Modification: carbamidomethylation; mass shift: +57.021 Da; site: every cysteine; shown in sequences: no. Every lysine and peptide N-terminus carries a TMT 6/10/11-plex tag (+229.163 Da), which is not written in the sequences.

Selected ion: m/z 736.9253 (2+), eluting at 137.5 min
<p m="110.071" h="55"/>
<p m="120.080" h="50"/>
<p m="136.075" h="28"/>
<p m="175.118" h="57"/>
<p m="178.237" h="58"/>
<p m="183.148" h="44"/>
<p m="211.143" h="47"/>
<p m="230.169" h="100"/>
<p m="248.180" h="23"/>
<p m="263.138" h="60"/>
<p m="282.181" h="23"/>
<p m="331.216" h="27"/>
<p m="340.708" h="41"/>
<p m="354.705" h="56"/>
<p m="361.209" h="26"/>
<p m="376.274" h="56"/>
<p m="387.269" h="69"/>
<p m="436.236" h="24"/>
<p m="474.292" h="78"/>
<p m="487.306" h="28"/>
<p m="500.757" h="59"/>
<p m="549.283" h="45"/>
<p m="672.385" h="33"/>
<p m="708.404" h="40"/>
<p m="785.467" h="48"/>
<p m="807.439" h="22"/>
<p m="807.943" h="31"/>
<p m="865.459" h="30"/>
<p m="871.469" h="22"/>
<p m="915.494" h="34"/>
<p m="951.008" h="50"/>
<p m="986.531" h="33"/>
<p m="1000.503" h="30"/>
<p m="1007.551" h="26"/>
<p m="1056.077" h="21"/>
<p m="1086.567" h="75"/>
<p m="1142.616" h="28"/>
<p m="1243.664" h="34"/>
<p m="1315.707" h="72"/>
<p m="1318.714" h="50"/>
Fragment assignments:
  175.118 y1
  387.269 y3
  915.494 y8
  986.531 y9
  1142.616 y11
  331.216 b1
  487.306 b3
  672.385 b6
  785.467 b7
  1086.567 b9
  230.169 intact tag
ID: TGVAGGLWDVLR - 0.99
Calculated monoisotopic mass: 1471.8350 Da; Precursor error: +0.7 ppm; Explained intensity: 31%; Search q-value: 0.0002; Protein match: Mannose receptor C-type 1 (MRC1, A0ABI7XE34); Protein positions: 605-616; Protein's organism: Felis catus; Order taken from the database: G2-V3, W8-D9, V10-L11

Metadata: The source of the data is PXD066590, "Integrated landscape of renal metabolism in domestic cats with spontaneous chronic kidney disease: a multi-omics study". Species sampled: Felis catus. Experimental condition: material: kidney medulla. Digest: trypsin. Acquisition was done on Orbitrap Fusion Lumos.